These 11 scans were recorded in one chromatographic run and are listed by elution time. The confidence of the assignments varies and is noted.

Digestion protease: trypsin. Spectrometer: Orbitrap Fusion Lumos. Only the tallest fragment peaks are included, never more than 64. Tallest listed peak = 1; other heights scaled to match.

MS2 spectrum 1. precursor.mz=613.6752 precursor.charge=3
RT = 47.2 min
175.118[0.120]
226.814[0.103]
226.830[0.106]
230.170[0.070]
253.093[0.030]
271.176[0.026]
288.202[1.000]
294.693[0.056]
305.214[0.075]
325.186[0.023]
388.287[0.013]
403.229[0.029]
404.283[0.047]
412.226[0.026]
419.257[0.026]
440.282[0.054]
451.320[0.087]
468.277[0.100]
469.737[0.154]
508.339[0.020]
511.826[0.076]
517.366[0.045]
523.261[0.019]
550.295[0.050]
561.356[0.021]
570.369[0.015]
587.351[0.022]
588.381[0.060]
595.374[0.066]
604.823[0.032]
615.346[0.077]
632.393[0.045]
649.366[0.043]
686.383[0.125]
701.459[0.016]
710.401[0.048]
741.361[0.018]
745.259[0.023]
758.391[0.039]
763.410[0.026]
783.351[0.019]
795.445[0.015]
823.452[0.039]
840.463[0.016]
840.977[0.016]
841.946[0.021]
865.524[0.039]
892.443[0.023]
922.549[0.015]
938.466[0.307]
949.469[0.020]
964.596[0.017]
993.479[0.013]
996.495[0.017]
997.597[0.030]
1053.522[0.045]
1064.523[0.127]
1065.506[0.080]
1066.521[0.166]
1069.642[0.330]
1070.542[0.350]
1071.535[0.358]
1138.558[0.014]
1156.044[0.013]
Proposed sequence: [TMTpro]-NMVNEGSTLHK[TMTpro] at M+1 (0.90)
PTMs: a TMTpro tag on the N-terminus and a TMTpro tag on K11
Formula: C66[13C]14H134N18[15N]4O24S
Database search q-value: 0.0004
Source protein: General secretion pathway protein F (Bd1595, Q6MMN1)
Neutral mass: 1838.004 Da (M+1 peak)
What each peak is:
ion	m/z
y2²⁺	294.693
cleaved tag	305.214
b1	419.257
y1	451.320
b2	550.295
y2-H2O	570.369
y2	588.381
b3	649.366
y3	701.459
b4	763.410
b5	892.443
b6	949.469

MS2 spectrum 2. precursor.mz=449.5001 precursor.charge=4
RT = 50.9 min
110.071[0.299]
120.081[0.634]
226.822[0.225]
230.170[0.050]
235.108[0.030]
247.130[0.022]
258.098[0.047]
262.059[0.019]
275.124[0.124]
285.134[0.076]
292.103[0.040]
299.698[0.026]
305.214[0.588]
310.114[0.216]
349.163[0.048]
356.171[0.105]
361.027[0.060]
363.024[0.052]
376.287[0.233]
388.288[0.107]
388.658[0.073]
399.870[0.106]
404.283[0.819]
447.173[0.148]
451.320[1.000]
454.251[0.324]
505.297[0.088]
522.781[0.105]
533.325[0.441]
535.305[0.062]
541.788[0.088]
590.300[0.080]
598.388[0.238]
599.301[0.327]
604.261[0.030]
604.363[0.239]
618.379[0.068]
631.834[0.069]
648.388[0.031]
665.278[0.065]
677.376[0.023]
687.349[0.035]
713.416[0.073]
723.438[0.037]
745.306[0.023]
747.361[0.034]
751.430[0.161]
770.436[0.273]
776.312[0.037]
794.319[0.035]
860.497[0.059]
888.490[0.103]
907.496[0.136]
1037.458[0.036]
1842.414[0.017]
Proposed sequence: [TMTpro]-VQ[Deamidated]AFHHGDFK[TMTpro] (0.99)
PTMs: a TMTpro tag on the N-terminus, deamidation on Q2 and a TMTpro tag on K10
Formula: C71[13C]14H125N17[15N]4O21
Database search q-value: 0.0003
Source protein: Alkyl hydroperoxide reductase C (ahpC, Q6MK92)
Neutral mass: 1793.971 Da
What each peak is:
ion	m/z
imm. H	110.071
imm. F	120.081
int(HH-CO)	247.130
int(HH)	275.124
int(FH)	285.134
y2²⁺	299.698
cleaved tag	305.214
int(HGD)	310.114
int(AFH)	356.171
a1	376.287
b8³⁺	399.870
b1	404.283
int(HHGD)	447.173
y1	451.320
y5²⁺	454.251
y6²⁺	522.781
b2	533.325
b7²⁺	541.788
b8-H2O²⁺	590.300
y2	598.388
b8²⁺	599.301
b3	604.363
y8²⁺	631.834
y9-H2O²⁺	687.349
y3	713.416
a4	723.438
b4	751.430
y4	770.436
a5	860.497
b5	888.490
y5	907.496

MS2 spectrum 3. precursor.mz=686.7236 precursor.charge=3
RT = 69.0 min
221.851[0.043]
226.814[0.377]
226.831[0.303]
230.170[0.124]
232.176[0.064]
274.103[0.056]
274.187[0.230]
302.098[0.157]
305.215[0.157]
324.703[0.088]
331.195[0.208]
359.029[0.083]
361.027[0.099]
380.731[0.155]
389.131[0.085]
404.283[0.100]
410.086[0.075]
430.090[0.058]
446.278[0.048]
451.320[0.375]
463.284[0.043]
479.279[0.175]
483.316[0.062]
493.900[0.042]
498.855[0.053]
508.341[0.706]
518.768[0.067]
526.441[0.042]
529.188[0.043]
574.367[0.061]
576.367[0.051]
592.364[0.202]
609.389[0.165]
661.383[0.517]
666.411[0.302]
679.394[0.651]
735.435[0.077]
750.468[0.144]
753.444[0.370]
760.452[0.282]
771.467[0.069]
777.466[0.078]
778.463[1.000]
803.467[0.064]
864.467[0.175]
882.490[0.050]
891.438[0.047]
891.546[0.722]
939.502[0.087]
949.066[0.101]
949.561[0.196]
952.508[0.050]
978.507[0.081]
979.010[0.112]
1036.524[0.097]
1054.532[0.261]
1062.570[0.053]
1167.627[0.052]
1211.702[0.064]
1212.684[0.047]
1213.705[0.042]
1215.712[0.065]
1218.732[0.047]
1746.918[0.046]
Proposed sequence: [TMTpro]-SSISVLIN[Deamidated]GESGTGK[TMTpro] (0.90)
PTMs: a TMTpro tag on the N-terminus, deamidation on N8 and a TMTpro tag on K15
Formula: C76[13C]14H154N18[15N]4O31
Neutral mass: 2057.149 Da
What each peak is:
ion	m/z
int(GES)	274.103
int(N[Deamidated]GE)	302.098
cleaved tag	305.215
y4-H2O²⁺	324.703
int(N[Deamidated]GES)	389.131
y1	451.320
b2	479.279
y2	508.341
y8-H2O²⁺	518.768
b3	592.364
y3	609.389
b4-H2O	661.383
y4	666.411
b4	679.394
y5-H2O	735.435
a5	750.468
y5	753.444
b5-H2O	760.452
b5	778.463
y6-H2O	864.467
y6	882.490
b6	891.546
y7	939.502
y8-H2O	1036.524
y8	1054.532
y9	1167.627

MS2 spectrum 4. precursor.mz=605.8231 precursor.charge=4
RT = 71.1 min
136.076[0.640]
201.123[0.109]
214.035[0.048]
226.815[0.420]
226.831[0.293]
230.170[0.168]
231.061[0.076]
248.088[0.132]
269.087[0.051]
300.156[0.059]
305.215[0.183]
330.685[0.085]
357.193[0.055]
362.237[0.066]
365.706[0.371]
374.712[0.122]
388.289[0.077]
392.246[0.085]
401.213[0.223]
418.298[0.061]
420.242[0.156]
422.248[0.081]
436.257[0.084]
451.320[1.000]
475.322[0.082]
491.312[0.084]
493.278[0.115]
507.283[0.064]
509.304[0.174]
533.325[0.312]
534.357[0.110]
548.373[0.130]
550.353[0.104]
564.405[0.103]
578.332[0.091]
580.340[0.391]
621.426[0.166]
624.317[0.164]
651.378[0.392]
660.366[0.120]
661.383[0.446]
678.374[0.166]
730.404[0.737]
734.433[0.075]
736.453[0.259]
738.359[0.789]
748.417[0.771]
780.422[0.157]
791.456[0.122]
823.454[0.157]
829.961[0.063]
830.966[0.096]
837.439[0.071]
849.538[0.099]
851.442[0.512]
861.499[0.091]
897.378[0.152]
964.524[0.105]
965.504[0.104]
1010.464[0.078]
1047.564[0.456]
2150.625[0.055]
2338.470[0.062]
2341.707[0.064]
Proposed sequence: [TMTpro]-GFAAEGQSQNNYLN[Deamidated]GLK[TMTpro] (0.90)
PTMs: a TMTpro tag on the N-terminus, deamidation on N14 and a TMTpro tag on K17
Formula: C94[13C]14H168N24[15N]4O34
Neutral mass: 2419.263 Da
What each peak is:
ion	m/z
imm. Y	136.076
cleaved tag	305.215
b1	362.237
y1	451.320
b2	509.304
y2	564.405
b3	580.340
y3	621.426
b4	651.378
y4	736.453
b5	780.422
b6	837.439
y5	849.538
b7	965.504

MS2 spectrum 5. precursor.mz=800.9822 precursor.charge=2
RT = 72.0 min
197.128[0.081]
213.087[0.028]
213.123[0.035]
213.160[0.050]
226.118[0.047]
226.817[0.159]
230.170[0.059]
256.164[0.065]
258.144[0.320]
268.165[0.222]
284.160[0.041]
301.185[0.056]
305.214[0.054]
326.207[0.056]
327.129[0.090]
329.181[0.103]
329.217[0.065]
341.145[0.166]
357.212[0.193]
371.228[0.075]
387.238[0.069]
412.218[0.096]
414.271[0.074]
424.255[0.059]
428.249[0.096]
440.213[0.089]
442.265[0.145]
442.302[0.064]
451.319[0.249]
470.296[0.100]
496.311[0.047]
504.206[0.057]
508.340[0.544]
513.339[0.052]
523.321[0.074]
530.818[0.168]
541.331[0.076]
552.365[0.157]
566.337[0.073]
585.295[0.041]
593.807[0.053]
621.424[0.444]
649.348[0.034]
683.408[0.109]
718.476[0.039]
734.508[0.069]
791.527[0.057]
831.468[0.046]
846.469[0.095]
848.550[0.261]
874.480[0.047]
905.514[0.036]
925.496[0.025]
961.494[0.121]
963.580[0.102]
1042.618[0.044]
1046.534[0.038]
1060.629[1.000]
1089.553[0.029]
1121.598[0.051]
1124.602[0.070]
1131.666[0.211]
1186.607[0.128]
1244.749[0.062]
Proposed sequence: TGVVLAPDGGILGK[TMTpro] (0.99)
PTMs: a TMTpro tag on K14
Formula: C66[13C]7H126N16[15N]2O21
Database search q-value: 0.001
Neutral mass: 1599.950 Da
What each peak is:
ion	m/z
int(PD)	213.087
int(VL)	213.160
int(GVV)	256.164
b3	258.144
cleaved tag	305.214
int(PDGG)	327.129
a4	329.217
int(APDG)	341.145
b4	357.212
int(PDGGI)	440.213
a5	442.302
y1	451.319
b5	470.296
y2	508.340
a6	513.339
b6-H2O	523.321
y8²⁺	530.818
b6	541.331
y9²⁺	566.337
y3	621.424
y4	734.508
y5	791.527
y6	848.550
y7	963.580
y8-H2O	1042.618
y8	1060.629
y9	1131.666
y10	1244.749

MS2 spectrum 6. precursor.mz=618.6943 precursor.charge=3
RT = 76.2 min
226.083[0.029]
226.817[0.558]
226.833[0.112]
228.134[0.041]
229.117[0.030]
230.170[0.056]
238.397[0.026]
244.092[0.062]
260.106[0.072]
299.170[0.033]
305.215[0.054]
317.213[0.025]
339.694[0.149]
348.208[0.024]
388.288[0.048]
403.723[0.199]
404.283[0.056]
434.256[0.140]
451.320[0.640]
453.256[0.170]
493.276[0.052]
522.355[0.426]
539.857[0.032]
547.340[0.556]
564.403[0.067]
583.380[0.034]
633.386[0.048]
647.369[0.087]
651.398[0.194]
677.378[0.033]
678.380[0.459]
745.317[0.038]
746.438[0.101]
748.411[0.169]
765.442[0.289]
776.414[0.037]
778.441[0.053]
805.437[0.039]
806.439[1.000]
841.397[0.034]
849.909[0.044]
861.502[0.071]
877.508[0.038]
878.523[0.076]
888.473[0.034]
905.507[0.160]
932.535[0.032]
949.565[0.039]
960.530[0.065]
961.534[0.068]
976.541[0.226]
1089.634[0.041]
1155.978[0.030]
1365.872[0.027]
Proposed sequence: [TMTpro]-EIMQVALNQ[Deamidated]AK[TMTpro] (0.99)
PTMs: a TMTpro tag on the N-terminus, deamidation on Q9 and a TMTpro tag on K11
Formula: C69[13C]14H142N16[15N]4O24S
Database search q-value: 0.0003
Neutral mass: 1853.061 Da
What each peak is:
ion	m/z
int(QV)	228.134
int(NQ[Deamidated])	244.092
int(MQ)	260.106
int(QVA)	299.170
cleaved tag	305.215
b1	434.256
y1	451.320
y2	522.355
b2	547.340
y3-H2O	633.386
y3	651.398
b3	678.380
y4-NH3	748.411
y4	765.442
a4	778.441
b4	806.439
y5-NH3	861.502
a5	877.508
y5	878.523
b5-NH3	888.473
b5	905.507
y6-NH3	932.535
y6	949.565
b6	976.541
b7	1089.634

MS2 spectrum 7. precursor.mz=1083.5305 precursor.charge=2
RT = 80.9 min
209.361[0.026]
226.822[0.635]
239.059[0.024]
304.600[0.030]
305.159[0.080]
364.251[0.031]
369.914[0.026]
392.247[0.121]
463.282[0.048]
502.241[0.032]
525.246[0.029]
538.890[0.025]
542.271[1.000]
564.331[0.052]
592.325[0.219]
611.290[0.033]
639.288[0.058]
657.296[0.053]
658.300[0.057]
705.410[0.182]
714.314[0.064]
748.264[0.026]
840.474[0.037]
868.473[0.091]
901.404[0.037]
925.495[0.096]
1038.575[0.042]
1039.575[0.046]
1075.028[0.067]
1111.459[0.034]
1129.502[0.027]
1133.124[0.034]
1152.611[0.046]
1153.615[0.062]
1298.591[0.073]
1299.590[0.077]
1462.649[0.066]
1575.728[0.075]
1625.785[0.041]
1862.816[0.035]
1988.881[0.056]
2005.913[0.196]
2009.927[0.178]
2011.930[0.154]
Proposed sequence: [TMTpro]-SAELYGINNWGN[Deamidated]GYFR (0.99)
PTMs: a TMTpro tag on the N-terminus and deamidation on N12
Formula: C93[13C]7H141N23[15N]2O29
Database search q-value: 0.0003
Source protein: Biosynthetic arginine decarboxylase (speA, Q6MQU4)
Neutral mass: 2165.046 Da
What each peak is:
ion	m/z
y2-NH3	305.159
a1	364.251
b1	392.247
b2	463.282
y4-NH3	525.246
y4	542.271
a3	564.331
b3	592.325
y5	657.296
b4	705.410
y6	714.314
a5	840.474
b5	868.473
b6	925.495
b7	1038.575
b7 isotope	1039.575
precursor-NH3²⁺	1075.028
y9-NH3	1111.459
b8	1152.611
b8 isotope	1153.615
y11	1298.591
y11 isotope	1299.590

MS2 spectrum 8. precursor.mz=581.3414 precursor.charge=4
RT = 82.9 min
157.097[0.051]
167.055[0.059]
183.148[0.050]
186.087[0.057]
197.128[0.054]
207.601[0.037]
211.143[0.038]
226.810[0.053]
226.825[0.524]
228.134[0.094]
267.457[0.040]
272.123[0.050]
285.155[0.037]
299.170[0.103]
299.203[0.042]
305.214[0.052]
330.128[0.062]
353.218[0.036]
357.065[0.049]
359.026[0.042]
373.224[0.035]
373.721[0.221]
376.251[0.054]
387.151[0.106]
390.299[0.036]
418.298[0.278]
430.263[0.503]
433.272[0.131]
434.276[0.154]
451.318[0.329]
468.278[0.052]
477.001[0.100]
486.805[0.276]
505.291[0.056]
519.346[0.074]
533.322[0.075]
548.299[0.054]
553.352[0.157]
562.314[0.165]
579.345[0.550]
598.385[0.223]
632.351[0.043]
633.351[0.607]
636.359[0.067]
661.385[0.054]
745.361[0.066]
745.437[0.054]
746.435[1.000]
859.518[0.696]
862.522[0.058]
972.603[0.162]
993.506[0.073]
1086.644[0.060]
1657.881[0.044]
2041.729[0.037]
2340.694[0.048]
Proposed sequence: [TMTpro]-QDLVVLDWIEILEK[TMTpro] at M+1 (0.55); other (0.45)
Neutral mass: 2321.336 Da (M+1 peak)
What each peak is:
ion	m/z
cleaved tag	305.214
b1	433.272
y1	451.318
b2	548.299
b3	661.385
b5	859.518
b6	972.603

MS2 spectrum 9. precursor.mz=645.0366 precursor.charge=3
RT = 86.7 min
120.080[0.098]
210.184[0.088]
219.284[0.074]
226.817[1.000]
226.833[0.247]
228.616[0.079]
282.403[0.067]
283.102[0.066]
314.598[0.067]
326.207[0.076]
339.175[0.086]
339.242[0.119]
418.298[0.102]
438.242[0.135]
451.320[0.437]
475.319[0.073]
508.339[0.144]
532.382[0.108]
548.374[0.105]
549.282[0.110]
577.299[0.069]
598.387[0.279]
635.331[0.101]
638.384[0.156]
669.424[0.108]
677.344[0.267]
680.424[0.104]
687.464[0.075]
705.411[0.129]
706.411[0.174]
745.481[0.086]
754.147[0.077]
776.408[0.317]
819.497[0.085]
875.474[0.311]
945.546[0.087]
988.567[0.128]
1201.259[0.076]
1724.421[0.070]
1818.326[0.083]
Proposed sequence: [TMTpro]-EN[Deamidated]QVVLFEAFK[TMTpro] (0.95)
PTMs: a TMTpro tag on the N-terminus, deamidation on N2 and a TMTpro tag on K11
Formula: C78[13C]14H143N15[15N]4O25
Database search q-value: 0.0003
Neutral mass: 1932.088 Da
What each peak is:
ion	m/z
imm. F	120.080
y1	451.320
b2	549.282
y2	598.387
y3	669.424
b3	677.344
b4	776.408
b5	875.474
y5	945.546
b6	988.567

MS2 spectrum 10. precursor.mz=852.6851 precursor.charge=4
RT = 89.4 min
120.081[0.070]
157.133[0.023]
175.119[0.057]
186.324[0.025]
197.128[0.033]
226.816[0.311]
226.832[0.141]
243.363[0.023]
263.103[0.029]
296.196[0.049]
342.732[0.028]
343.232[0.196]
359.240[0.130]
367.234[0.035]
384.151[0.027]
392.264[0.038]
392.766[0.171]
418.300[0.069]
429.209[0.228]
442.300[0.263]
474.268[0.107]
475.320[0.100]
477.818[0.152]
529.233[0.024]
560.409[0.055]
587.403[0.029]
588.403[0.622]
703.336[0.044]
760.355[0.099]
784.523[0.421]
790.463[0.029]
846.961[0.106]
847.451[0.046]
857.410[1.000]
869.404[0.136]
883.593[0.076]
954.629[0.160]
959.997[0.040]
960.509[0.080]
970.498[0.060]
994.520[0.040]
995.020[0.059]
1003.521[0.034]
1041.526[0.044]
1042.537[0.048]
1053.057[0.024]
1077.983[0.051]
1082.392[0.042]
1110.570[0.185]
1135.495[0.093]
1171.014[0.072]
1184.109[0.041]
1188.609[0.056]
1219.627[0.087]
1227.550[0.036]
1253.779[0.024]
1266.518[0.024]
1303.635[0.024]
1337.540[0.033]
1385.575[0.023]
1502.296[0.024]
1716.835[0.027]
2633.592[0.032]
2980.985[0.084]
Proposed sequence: [TMTpro]-LGIPVVAIADTNSDPESVDFAIPGNDDAIR plus a sodium ion in place of a proton (+21.982 Da), site not determined (0.90)
Source protein: Small ribosomal subunit protein uS2 (rpsB, Q6MGY6)
Neutral mass: 3406.711 Da
What each peak is:
ion	m/z
imm. F	120.081
y1	175.119
int(PV)	197.128
int(DF)	263.103
int(PVV)	296.196
y3	359.240
int(GIPV)	367.234
int(PGND)	384.151
b1	418.300
y8²⁺	429.209
y4	474.268
b2	475.320
a3	560.409
b3	588.403
y6	703.336
y7	760.355
b5	784.523
y8	857.410
y16²⁺	869.404
b6	883.593
b7	954.629
y9	970.498
y10	1041.526
y10 isotope	1042.537
y20²⁺	1077.983
y21²⁺	1135.495
y22²⁺	1171.014
y11	1188.609
y23²⁺	1227.550
b10	1253.779
y12	1303.635

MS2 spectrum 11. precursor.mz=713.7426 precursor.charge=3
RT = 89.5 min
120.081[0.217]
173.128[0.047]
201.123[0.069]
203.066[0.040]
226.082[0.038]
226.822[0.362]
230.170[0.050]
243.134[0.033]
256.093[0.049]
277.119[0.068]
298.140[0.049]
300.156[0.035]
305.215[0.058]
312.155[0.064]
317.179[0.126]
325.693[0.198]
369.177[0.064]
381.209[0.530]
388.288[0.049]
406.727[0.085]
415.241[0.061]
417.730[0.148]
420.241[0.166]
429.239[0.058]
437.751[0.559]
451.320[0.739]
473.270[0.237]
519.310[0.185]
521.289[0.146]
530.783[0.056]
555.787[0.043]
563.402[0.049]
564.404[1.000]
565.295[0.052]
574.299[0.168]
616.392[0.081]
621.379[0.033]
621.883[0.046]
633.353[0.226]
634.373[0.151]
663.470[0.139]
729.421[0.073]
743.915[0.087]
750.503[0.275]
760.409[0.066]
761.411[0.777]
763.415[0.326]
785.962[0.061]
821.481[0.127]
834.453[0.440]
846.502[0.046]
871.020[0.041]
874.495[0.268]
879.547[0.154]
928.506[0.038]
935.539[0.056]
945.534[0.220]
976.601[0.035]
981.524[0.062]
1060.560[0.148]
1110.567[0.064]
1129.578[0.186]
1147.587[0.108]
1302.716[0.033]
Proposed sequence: [TMTpro]-DVNQLADSLESVLK[TMTpro] (0.99)
PTMs: a TMTpro tag on the N-terminus and a TMTpro tag on K14
Formula: C81[13C]14H161N19[15N]4O31
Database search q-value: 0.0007
Neutral mass: 2138.206 Da
What each peak is:
ion	m/z
int(SL-CO)	173.128
int(SL)	201.123
int(DS)	203.066
int(LE)	243.134
int(LAD)	300.156
cleaved tag	305.215
b1	420.241
y1	451.320
b2	519.310
y2	564.404
b3	633.353
y3	663.470
y4	750.503
b4	761.411
a5	846.502
b5	874.495
y5	879.547
b6-NH3	928.506
b6	945.534
b7	1060.560
b8-H2O	1129.578
b8	1147.587